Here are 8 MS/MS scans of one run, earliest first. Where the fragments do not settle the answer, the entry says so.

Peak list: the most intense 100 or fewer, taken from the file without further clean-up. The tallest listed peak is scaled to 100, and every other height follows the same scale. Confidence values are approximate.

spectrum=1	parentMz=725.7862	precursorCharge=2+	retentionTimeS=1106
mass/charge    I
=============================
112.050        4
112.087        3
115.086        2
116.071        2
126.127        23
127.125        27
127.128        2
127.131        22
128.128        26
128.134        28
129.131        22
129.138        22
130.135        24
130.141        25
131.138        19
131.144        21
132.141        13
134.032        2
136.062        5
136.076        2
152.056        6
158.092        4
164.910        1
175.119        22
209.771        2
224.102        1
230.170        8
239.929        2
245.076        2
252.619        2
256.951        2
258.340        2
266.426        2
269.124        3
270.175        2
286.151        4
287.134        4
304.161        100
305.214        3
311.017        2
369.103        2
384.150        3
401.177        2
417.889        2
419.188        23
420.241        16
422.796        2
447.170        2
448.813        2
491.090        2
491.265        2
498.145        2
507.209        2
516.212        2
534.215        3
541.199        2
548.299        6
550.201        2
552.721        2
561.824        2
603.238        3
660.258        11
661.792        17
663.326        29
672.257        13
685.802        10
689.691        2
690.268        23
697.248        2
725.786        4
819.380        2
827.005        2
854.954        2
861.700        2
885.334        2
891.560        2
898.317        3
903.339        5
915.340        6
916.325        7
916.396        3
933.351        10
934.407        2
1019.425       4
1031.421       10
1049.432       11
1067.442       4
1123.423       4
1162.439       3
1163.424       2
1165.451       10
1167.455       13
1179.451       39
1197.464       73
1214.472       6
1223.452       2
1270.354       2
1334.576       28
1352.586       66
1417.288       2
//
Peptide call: [TMTpro]-DQDSS[Phospho]DDER
Probability: 0.65
Also possible: [TMTpro]-DQDS[Phospho]SDDER (confidence 0.30)
Same sequence; the site is what is uncertain.
From protein: DDB1- and CUL4-associated factor 8 (Dcaf8, Q8N7N5)
Residues: 120-128
Peak assignments for the leading candidate:
- y1 +R, 175.119
- y2 +E, 304.161
- y3 +D, 419.188
- y4 +D, 534.215
- b1 +[TMTpro]-D, 420.241
- b2 +Q, 548.299
- b3 +D, 663.326
- y1-NH3, 158.092
- y2-H2O, 286.151
- y2-NH3, 287.134
- y3-H2O, 401.177
- y5-H3PO4, 603.238
- y6-H3PO4, 690.268
- y8-H3PO4, 933.351
- b5-H3PO4, 819.380
- b6-H3PO4, 934.407
- b7-H3PO4, 1049.432
- p²⁺, 725.786
- imm. R-NH3, 112.087
- whole tag, 305.214
- tag reporter, 126.127
- tag reporter, 127.125
- tag reporter, 127.128
- tag reporter, 127.131
- tag reporter, 128.128
- tag reporter, 128.134
- tag reporter, 129.131
- tag reporter, 129.138
- tag reporter, 130.135
- tag reporter, 130.141
- tag reporter, 131.138
- tag reporter, 131.144
- tag reporter, 132.141

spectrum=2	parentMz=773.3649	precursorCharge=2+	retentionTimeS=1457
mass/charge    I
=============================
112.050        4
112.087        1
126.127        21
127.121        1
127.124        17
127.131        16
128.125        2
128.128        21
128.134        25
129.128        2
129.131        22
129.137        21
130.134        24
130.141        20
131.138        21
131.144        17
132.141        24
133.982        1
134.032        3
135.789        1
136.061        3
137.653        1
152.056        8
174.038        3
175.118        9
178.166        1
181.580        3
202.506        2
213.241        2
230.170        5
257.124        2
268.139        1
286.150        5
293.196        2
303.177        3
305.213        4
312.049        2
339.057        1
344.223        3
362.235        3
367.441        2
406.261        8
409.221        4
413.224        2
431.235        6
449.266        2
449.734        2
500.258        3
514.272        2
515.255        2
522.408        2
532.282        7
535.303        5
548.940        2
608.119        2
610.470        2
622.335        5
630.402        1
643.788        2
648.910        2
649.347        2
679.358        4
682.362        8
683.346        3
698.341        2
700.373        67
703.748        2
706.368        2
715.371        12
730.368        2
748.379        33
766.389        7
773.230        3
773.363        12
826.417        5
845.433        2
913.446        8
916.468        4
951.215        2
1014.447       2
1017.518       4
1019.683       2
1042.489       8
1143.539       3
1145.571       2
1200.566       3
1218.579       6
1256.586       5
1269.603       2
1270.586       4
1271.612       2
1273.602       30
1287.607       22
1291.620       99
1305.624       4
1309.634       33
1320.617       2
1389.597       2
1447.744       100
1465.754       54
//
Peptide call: [TMTpro]-TESGS[Phospho]PATQQR
Probability: 0.99
Molecular formula: C53[13C]7H102N17[15N]2O26P
Precursor error: -0.3 ppm
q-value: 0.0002
From protein: Centrosomal protein of 162 kDa (Cep162, Q6ZQ06)
Residues: 895-905
Order taken from the database: P6-A7
Peak assignments:
- y1 +R, 175.118
- y2 +Q, 303.177
- y3 +Q, 431.235
- y4 +T, 532.282
- y6 +PA, 700.373
- b1 +[TMTpro]-T, 406.261
- b2 +E, 535.303
- b3 +S, 622.335
- b4 +G, 679.358
- b7 +S[Phospho]PA, 1014.447
- y2-NH3, 286.150
- y3-H2O, 413.224
- y4-H2O, 514.272
- y4-NH3, 515.255
- y6-H2O, 682.362
- y6-NH3, 683.346
- y8-H3PO4, 826.417
- y9-H3PO4, 913.446
- y10-H3PO4, 1042.489
- b5-H3PO4, 748.379
- b6-H3PO4, 845.433
- b7-H3PO4, 916.468
- b8-H3PO4, 1017.518
- b9-H3PO4, 1145.571
- p²⁺, 773.363
- imm. R-NH3, 112.087
- whole tag, 305.213
- tag reporter, 126.127
- tag reporter, 127.121
- tag reporter, 127.124
- tag reporter, 127.131
- tag reporter, 128.125
- tag reporter, 128.128
- tag reporter, 128.134
- tag reporter, 129.128
- tag reporter, 129.131
- tag reporter, 129.137
- tag reporter, 130.134
- tag reporter, 130.141
- tag reporter, 131.138
- tag reporter, 131.144
- tag reporter, 132.141

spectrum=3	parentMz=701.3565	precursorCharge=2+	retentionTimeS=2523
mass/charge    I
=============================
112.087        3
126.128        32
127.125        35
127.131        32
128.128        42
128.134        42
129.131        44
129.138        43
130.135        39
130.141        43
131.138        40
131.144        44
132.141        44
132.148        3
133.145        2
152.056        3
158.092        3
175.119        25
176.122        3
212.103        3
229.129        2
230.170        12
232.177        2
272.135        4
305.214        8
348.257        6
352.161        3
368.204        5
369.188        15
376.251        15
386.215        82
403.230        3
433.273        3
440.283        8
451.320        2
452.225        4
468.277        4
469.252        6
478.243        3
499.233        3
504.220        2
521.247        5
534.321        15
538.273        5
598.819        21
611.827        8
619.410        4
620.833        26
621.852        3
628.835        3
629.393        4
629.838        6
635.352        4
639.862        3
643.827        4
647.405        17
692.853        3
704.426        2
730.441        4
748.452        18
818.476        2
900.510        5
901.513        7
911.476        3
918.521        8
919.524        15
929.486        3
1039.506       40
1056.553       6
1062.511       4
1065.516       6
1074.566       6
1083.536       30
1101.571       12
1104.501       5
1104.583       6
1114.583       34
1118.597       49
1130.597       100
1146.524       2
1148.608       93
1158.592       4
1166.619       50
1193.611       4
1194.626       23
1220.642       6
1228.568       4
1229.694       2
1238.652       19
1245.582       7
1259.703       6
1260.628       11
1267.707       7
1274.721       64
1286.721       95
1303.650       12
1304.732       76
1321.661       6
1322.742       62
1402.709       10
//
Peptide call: [TMTpro]-AGTITST[Phospho]PNR
Probability: 0.99
Molecular formula: C49[13C]7H98N15[15N]2O22P
Precursor error: -0.1 ppm
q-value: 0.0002
From protein: Protein phosphatase 1H (Ppm1h, Q3UYC0)
Residues: 107-116
Order taken from the database: S6-T7, P8-N9
Peak assignments:
- y1 +R, 175.119
- y3 +PN, 386.215
- b1 +[TMTpro]-A, 376.251
- b2 +G, 433.273
- b3 +T, 534.321
- b4 +I, 647.405
- b5 +T, 748.452
- y1-NH3, 158.092
- y2-NH3, 272.135
- y3-H2O, 368.204
- y3-NH3, 369.188
- y4-H3PO4, 469.252
- b4-H2O, 629.393
- b5-H2O, 730.441
- b7-H3PO4, 918.521
- a1, 348.257
- a4, 619.410
- imm. R-NH3, 112.087
- whole tag, 305.214
- tag reporter, 126.128
- tag reporter, 127.125
- tag reporter, 127.131
- tag reporter, 128.128
- tag reporter, 128.134
- tag reporter, 129.131
- tag reporter, 129.138
- tag reporter, 130.135
- tag reporter, 130.141
- tag reporter, 131.138
- tag reporter, 131.144
- tag reporter, 132.141
- tag reporter, 132.148
- tag reporter, 133.145
- y1+i, 176.122

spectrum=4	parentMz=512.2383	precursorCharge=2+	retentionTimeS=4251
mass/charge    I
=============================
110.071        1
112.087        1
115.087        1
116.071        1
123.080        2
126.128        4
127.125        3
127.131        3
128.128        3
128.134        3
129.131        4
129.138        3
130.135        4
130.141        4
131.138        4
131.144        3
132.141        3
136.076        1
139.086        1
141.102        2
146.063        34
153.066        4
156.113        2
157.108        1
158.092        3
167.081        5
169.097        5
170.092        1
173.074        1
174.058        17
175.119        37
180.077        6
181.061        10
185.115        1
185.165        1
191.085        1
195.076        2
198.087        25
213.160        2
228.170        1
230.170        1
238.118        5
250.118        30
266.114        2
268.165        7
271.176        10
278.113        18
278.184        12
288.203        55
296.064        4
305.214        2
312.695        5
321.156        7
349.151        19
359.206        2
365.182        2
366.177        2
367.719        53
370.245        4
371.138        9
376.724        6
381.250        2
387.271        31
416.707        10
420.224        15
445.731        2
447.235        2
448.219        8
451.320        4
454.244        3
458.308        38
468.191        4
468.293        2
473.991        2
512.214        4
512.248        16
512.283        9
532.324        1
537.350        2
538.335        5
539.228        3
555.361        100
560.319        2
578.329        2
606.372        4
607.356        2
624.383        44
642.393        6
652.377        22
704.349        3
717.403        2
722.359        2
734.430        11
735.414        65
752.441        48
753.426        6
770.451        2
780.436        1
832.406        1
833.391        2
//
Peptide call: [Acetyl]-MQS[Phospho]PAVLR
Probability: 0.99
Molecular formula: C40H71N12O15PS
Precursor error: +0.0 ppm
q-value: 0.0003
From protein: HCLS1-binding protein 3 (Hs1bp3, Q3TC93)
Residues: 1-8
Order taken from the database: none
Peak assignments:
- y1 +R, 175.119
- y2 +L, 288.203
- y3 +V, 387.271
- y4 +A, 458.308
- y5 +P, 555.361
- y5²⁺, 278.184
- y6 +S[Phospho], 722.359
- b1 +[Acetyl]-M, 174.058
- y1-H2O, 157.108
- y1-NH3, 158.092
- y2-NH3, 271.176
- y3-NH3, 370.245
- y5-NH3, 538.335
- y6-H3PO4, 624.383
- y6-H2O, 704.349
- y6-H3PO4²⁺, 312.695
- y7-H3PO4, 752.441
- y7-H2O, 832.406
- y7-NH3, 833.391
- y7-H3PO4²⁺, 376.724
- y7-H2O²⁺, 416.707
- b3-H3PO4, 371.138
- b4-H3PO4, 468.191
- b5-H3PO4, 539.228
- a1, 146.063
- internal PA-CO, 141.102
- internal PA, 169.097
- internal VL-CO, 185.165
- internal VL, 213.160
- internal PAV, 268.165
- internal QS[Phospho], 296.064
- internal PAVL, 381.250
- imm. R-NH3, 112.087
- tag reporter, 126.128
- tag reporter, 127.125
- tag reporter, 127.131
- tag reporter, 128.128
- tag reporter, 128.134
- tag reporter, 129.131
- tag reporter, 129.138
- tag reporter, 130.135
- tag reporter, 130.141
- tag reporter, 131.138
- tag reporter, 131.144
- tag reporter, 132.141

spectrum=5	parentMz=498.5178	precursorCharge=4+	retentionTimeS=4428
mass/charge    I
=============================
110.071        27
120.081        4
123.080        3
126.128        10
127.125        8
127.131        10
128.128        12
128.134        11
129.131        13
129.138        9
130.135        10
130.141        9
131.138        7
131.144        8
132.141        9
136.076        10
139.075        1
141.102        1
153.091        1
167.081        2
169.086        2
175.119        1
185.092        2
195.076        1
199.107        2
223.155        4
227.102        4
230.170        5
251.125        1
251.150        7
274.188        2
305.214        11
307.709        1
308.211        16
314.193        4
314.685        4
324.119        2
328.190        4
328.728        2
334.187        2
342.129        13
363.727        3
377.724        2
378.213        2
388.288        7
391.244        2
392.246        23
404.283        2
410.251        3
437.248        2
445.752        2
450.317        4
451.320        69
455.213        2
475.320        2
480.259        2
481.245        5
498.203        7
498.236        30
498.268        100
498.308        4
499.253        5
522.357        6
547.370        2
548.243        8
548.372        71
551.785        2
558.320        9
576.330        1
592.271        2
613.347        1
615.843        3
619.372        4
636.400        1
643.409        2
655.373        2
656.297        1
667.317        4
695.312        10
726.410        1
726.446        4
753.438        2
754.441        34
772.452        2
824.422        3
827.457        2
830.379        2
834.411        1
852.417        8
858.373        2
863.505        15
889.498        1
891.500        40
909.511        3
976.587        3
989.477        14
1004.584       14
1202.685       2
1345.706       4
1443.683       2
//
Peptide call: [TMTpro]-SPS[Phospho]PVHLPEDPK[TMTpro]
Probability: 0.98
Molecular formula: C74[13C]14H142N17[15N]4O28P
Precursor error: -0.0 ppm
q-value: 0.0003
From protein: La-related protein 4B (Larp4b, Q6A0A2)
Residues: 601-612
Order taken from the database: P2-S3, P4-V5, P8-D10
Peak assignments:
- y1 +K[TMTpro], 451.320
- y2 +P, 548.372
- y5 +PED, 889.498
- b1 +[TMTpro]-S, 392.246
- b3 +PS[Phospho], 656.297
- b5 +PV, 852.417
- b6 +H, 989.477
- b7²⁺ +L, 551.785
- b10 +PED, 1443.683
- b3-H3PO4, 558.320
- b4-H3PO4, 655.373
- b5-H3PO4, 754.441
- b5-H2O, 834.411
- b6-H3PO4, 891.500
- b7-H3PO4, 1004.584
- b9-H3PO4²⁺, 615.843
- b10-H3PO4, 1345.706
- a5, 824.422
- internal PE-CO, 199.107
- internal HL-CO, 223.155
- internal PE, 227.102
- internal HL, 251.150
- internal PED-H2O, 324.119
- internal PVH, 334.187
- internal PED, 342.129
- internal LPED, 455.213
- imm. H, 110.071
- whole tag, 305.214
- tag reporter, 126.128
- tag reporter, 127.125
- tag reporter, 127.131
- tag reporter, 128.128
- tag reporter, 128.134
- tag reporter, 129.131
- tag reporter, 129.138
- tag reporter, 130.135
- tag reporter, 130.141
- tag reporter, 131.138
- tag reporter, 131.144
- tag reporter, 132.141

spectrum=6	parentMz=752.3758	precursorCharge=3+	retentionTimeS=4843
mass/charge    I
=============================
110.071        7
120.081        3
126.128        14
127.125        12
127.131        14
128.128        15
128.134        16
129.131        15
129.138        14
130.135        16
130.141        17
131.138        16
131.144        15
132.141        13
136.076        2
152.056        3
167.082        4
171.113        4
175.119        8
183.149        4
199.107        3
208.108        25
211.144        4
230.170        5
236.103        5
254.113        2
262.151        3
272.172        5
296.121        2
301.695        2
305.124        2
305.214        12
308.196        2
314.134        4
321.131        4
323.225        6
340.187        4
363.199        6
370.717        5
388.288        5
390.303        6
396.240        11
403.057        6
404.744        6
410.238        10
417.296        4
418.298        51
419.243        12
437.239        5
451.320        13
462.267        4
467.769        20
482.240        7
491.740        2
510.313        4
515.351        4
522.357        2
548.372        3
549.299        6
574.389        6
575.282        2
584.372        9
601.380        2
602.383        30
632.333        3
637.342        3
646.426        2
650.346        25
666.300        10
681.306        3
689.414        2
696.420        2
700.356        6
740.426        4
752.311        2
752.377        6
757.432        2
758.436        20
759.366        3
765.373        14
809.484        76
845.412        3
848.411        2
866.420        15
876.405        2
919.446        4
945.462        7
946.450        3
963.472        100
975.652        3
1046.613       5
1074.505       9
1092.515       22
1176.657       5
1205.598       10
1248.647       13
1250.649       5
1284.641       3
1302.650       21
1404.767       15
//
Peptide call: [TMTpro]-LPSSS[Phospho]PPLEPTDTSVTSR
Probability: 0.98
Molecular formula: C87[13C]7H157N22[15N]2O37P
Precursor error: +0.0 ppm
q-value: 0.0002
From protein: Proliferation marker protein Ki-67 (Mki67, E9PVX6)
Residues: 2421-2438
Order taken from the database: none
Peak assignments:
- y1 +R, 175.119
- y2 +S, 262.151
- y3 +T, 363.199
- y4 +V, 462.267
- y5 +S, 549.299
- y6 +T, 650.346
- y7 +D, 765.373
- y8 +T, 866.420
- y9 +P, 963.472
- y9²⁺, 482.240
- y10 +E, 1092.515
- y11 +L, 1205.598
- y12 +P, 1302.650
- y13²⁺ +P, 700.356
- b1 +[TMTpro]-L, 418.298
- b2 +P, 515.351
- b3 +S, 602.383
- b4 +S, 689.414
- y6-H2O, 632.333
- y8-H2O, 848.411
- y9-H2O, 945.462
- y9-NH3, 946.450
- y10-H2O, 1074.505
- y12-H2O, 1284.641
- b3-H2O, 584.372
- b5-H3PO4, 758.436
- a1, 390.303
- a3, 574.389
- p³⁺, 752.377
- internal PT-CO, 171.113
- internal PL-CO, 183.149
- internal PT, 199.107
- internal PL, 211.144
- internal PPL, 308.196
- internal PTD, 314.134
- internal PLE, 340.187
- internal PPLE, 437.239
- whole tag, 305.214
- tag reporter, 126.128
- tag reporter, 127.125
- tag reporter, 127.131
- tag reporter, 128.128
- tag reporter, 128.134
- tag reporter, 129.131
- tag reporter, 129.138
- tag reporter, 130.135
- tag reporter, 130.141
- tag reporter, 131.138
- tag reporter, 131.144
- tag reporter, 132.141

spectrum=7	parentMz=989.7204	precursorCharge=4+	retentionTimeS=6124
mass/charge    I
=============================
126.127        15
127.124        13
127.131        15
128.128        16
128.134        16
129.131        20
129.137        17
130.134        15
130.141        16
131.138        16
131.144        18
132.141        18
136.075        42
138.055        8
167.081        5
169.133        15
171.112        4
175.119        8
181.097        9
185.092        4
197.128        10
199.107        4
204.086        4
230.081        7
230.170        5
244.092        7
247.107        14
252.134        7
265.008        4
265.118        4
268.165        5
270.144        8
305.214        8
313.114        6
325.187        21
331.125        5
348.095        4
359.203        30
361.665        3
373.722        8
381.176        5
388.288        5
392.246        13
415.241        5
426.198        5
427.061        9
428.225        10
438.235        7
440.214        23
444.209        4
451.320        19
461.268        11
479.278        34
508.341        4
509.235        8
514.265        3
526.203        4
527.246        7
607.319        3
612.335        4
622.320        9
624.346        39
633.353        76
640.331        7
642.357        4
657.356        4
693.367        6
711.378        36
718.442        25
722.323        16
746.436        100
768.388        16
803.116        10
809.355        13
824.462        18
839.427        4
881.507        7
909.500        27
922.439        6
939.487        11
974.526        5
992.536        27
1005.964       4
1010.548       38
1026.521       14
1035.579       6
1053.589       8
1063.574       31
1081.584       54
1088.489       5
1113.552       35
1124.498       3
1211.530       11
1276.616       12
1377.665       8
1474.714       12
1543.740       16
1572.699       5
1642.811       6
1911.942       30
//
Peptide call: [TMTpro]-SSPGLYTAPVQDSLQPTAVS[Phospho]PTYSSDISPVS[Phospho]PSR
Probability: 0.55
Also possible: [TMTpro]-SSPGLYTAPVQDS[Phospho]LQPTAVSPTYSSDISPVS[Phospho]PSR (confidence 0.30); [TMTpro]-SSPGLYTAPVQDSLQPT[Phospho]AVSPTYSSDISPVS[Phospho]PSR (confidence 0.15)
Same sequence; the site is what is uncertain.
From protein: Synaptopodin (Synpo, Q8CC35)
Residues: 863-896
Peak assignments for the leading candidate:
- y1 +R, 175.119
- y3 +PS, 359.203
- y4 +S[Phospho], 526.203
- y6 +PV, 722.323
- y6²⁺, 361.665
- y7 +S, 809.355
- y8 +I, 922.439
- y10 +SD, 1124.498
- y11 +S, 1211.530
- y14 +PTY, 1572.699
- b1 +[TMTpro]-S, 392.246
- b2 +S, 479.278
- b4 +PG, 633.353
- b5 +L, 746.436
- b6 +Y, 909.500
- b7 +T, 1010.548
- b8 +A, 1081.584
- y4-H3PO4, 428.225
- y6-H3PO4, 624.346
- y7-H3PO4, 711.378
- y8-H3PO4, 824.462
- y9-H3PO4, 939.487
- y10-H3PO4, 1026.521
- y11-H3PO4, 1113.552
- y12-H3PO4, 1276.616
- y13-H3PO4, 1377.665
- y14-H3PO4, 1474.714
- b2-H2O, 461.268
- b7-H2O, 992.536
- b8-H2O, 1063.574
- a5, 718.442
- a6, 881.507
- a8, 1053.589
- internal SP-H2O, 167.081
- internal PV-CO, 169.133
- internal GL, 171.112
- internal PT-H2O, 181.097
- internal SP, 185.092
- internal PV, 197.128
- internal PT, 199.107
- internal QD, 244.092
- internal YT-H2O, 247.107
- internal TAP-H2O, 252.134
- internal YT, 265.118
- internal PGL, 268.165
- internal TAP, 270.144
- internal QDS-H2O, 313.114
- internal PVQ, 325.187
- internal QDS, 331.125
- internal PVQD, 440.214
- internal QDSL, 444.209
- internal PVQDS, 527.246
- internal PVQDSL, 640.331
- imm. Y, 136.075
- whole tag, 305.214
- tag reporter, 126.127
- tag reporter, 127.124
- tag reporter, 127.131
- tag reporter, 128.128
- tag reporter, 128.134
- tag reporter, 129.131
- tag reporter, 129.137
- tag reporter, 130.134
- tag reporter, 130.141
- tag reporter, 131.138
- tag reporter, 131.144
- tag reporter, 132.141

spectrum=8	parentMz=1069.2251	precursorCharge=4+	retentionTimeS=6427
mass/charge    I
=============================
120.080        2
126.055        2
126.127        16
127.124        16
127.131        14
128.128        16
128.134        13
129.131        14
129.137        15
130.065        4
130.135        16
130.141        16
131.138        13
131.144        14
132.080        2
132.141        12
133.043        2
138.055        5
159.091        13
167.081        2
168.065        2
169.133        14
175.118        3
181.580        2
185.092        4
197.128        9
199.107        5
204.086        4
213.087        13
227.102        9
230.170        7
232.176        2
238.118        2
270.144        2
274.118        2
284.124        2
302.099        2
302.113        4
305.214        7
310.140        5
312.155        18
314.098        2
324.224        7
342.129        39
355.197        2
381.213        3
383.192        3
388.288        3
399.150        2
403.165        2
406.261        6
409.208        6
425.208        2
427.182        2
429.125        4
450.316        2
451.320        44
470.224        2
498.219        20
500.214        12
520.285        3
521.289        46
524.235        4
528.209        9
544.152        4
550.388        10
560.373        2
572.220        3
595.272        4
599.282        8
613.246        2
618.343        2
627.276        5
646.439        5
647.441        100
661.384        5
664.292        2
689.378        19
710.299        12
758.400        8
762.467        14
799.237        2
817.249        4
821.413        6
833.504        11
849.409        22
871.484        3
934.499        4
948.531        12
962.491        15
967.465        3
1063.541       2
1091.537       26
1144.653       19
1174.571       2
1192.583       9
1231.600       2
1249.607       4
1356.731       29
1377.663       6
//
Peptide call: [TMTpro]-TDPAC[Carbamidomethyl]LETGQDS[Phospho]EDDSGEPEDWVPDPVDADPVK[TMTpro]
Probability: 0.55
Also possible: [TMTpro]-TDPAC[Carbamidomethyl]LETGQDSEDDS[Phospho]GEPEDWVPDPVDADPVK[TMTpro] (confidence 0.40)
Same sequence; the site is what is uncertain.
From protein: Anaphase-promoting complex subunit 2 (Anapc2, Q8BZQ7)
Residues: 474-506
Peak assignments for the leading candidate:
- y1 +K[TMTpro], 451.320
- y2 +V, 550.388
- y3 +P, 647.441
- y3²⁺, 324.224
- y4 +D, 762.467
- y5 +A, 833.504
- y6 +D, 948.531
- y8 +PV, 1144.653
- y10 +PD, 1356.731
- b1 +[TMTpro]-T, 406.261
- b2 +D, 521.289
- b3 +P, 618.343
- b4 +A, 689.378
- b5 +C[Carbamidomethyl], 849.409
- b6 +L, 962.491
- b7 +E, 1091.537
- b8 +T, 1192.583
- b9 +G, 1249.607
- b10 +Q, 1377.663
- b8-H2O, 1174.571
- b9-H2O, 1231.600
- a4, 661.384
- a5, 821.413
- a6, 934.499
- a7, 1063.541
- internal VP-CO, 169.133
- internal DP-CO, 185.092
- internal VP, 197.128
- internal EP-CO, 199.107
- internal DP, 213.087
- internal EP, 227.102
- internal DW-CO, 274.118
- internal DPA, 284.124
- internal DAD, 302.099
- internal DW, 302.113
- internal PDP, 310.140
- internal VPD, 312.155
- internal PED, 342.129
- internal PVDA, 383.192
- internal DADP, 399.150
- internal C[Carbamidomethyl]LE, 403.165
- internal VPDP, 409.208
- internal DPVD, 427.182
- internal PVDAD, 498.219
- internal PDPVD, 524.235
- internal PEDW, 528.209
- internal PDPVDA, 595.272
- internal PEDWV, 627.276
- imm. C(cam), 133.043
- imm. W, 159.091
- whole tag, 305.214
- tag reporter, 126.127
- tag reporter, 127.124
- tag reporter, 127.131
- tag reporter, 128.128
- tag reporter, 128.134
- tag reporter, 129.131
- tag reporter, 129.137
- tag reporter, 130.135
- tag reporter, 130.141
- tag reporter, 131.138
- tag reporter, 131.144
- tag reporter, 132.141

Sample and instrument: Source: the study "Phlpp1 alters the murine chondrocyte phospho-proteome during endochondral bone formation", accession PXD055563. The sample derives from Mus musculus. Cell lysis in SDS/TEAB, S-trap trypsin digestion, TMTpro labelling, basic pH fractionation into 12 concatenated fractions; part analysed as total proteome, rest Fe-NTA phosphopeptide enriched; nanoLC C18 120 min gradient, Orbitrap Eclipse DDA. Recorded for this sample: material: chondrocytes; extract: phosphopeptide enriched (Fe-NTA); fraction: 04. Proteolysis: trypsin.